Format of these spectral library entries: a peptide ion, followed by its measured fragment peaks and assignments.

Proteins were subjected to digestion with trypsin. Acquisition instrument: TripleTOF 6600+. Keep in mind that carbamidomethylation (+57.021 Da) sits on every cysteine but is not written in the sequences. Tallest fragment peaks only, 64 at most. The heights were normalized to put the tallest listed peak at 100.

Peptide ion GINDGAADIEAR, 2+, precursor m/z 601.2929
143.082 ... 5 = internal AA
143.119 ... 29 = a2
171.112 ... 29 = b2
258.112 ... 10
276.131 ... 5
276.166 ... 5
287.097 ... 10 = internal NDG
375.198 ... 26 = y3
400.190 ... 10
401.195 ... 10
412.169 ... 14
415.163 ... 12
436.208 ... 10
458.208 ... 10
460.206 ... 10
507.738 ... 14
516.750 ... 19
603.301 ... 24 = y5
604.307 ... 38
674.344 ... 100 = y6
693.323 ... 24
736.313 ... 10
745.357 ... 5
745.414 ... 5
747.393 ... 10
802.404 ... 43 = y8
803.413 ... 72
840.381 ... 14
917.429 ... 14 = y9
918.436 ... 43
919.419 ... 15
927.407 ... 14
928.425 ... 14
1013.476 ... 10
1014.451 ... 17 = y10-NH3
1031.475 ... 10 = y10
1032.477 ... 62
1075.450 ... 4
1184.555 ... 19
1282.680 ... 4
1398.660 ... 4
Confidence: confident, 99%